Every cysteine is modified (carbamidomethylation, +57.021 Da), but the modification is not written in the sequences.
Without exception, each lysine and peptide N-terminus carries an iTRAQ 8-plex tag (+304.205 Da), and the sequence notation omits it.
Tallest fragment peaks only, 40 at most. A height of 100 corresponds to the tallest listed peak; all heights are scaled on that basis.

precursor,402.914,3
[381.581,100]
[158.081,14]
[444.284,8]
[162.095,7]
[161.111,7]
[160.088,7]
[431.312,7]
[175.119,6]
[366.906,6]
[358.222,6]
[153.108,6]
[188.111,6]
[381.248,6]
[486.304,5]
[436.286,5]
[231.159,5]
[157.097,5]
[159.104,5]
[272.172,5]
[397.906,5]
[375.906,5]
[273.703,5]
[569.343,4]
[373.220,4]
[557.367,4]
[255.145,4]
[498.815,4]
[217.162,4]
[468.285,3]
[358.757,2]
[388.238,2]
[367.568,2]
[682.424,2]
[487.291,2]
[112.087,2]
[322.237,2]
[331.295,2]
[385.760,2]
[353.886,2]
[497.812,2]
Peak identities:
ion	m/z
y1	175.119
y2	272.172
y3	373.220
y4	486.304
b1++	231.159
b5++	468.285
y2-NH3	255.145
y5-CH4SO	569.343
y6-CH4SO	682.424
b2-NH3	557.367
p-CH4SO+++	381.581
imm. R-NH3	112.087
Ranked matches:
1) RLM[Oxidation]LTPR 90%
Formula: C45[13C]7H95N16[15N]O13S | Species: Phaeodactylum tricornutum | Measured neutral mass: 1205.720 Da | Residues whose order the peaks leave open: L2-M3

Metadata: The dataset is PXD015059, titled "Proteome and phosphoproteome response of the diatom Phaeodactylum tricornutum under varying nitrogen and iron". In terms of species, the sample is from Phaeodactylum tricornutum. Sample conditions: material: cells. The protease here was trypsin. The mass spectrometer used for acquisition was LTQ Orbitrap Velos.